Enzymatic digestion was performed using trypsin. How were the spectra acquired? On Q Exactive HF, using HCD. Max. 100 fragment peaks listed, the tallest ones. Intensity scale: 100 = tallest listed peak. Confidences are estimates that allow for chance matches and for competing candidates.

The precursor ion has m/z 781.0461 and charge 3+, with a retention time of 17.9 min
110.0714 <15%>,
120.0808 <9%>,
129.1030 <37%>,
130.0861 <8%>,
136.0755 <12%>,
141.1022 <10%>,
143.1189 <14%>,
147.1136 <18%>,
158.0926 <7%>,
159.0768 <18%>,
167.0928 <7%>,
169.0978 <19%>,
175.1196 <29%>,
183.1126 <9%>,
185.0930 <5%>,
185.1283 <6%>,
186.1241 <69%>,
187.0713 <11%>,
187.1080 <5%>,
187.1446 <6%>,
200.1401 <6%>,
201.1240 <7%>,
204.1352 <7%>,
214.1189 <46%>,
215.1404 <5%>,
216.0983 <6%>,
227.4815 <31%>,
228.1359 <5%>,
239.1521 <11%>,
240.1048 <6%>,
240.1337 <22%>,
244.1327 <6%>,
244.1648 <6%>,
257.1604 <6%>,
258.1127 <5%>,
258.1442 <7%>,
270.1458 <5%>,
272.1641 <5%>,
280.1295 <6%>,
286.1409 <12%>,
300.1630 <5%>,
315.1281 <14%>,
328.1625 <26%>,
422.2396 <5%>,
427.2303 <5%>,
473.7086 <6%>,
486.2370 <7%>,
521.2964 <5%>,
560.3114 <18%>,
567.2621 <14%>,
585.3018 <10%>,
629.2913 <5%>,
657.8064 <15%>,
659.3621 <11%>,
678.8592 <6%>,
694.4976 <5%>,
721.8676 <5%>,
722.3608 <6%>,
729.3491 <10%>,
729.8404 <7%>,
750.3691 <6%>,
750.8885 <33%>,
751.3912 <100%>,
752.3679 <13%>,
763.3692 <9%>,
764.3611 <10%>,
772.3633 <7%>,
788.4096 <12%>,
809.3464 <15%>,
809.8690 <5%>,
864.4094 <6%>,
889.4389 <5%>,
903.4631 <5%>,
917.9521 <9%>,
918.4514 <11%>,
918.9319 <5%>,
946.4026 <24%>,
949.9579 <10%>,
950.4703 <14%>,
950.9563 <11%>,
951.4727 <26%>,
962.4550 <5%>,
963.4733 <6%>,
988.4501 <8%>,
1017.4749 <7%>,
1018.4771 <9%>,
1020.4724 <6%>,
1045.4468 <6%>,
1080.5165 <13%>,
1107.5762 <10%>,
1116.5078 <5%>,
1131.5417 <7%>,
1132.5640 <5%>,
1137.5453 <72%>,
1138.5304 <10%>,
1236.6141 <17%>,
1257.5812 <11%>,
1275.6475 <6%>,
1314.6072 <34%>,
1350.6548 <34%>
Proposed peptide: GEQKPALGM(ox)VPTAVHGFEED(cam)R 15% or GEQKPALGM(ox)VPTAVHGFE(cam)EDR 10% or GEQKPALGM(ox)VPTAVHGFEE(cam)DR 10%
The peaks do not settle the modification site.
Observed mass: 2340.116 Da
Ions assigned, assuming the first:
ion	m/z
imm(H)	110.0714
imm(F)	120.0808
y1-NH3	158.0926
a2	159.0768
y1	175.1196
b2	187.0713
b3	315.1281
y7^2	473.7086
y11^2	657.8064
y6	809.3464
y7	946.4026
y17^2	949.9579
y9	1116.5078
y11	1314.6072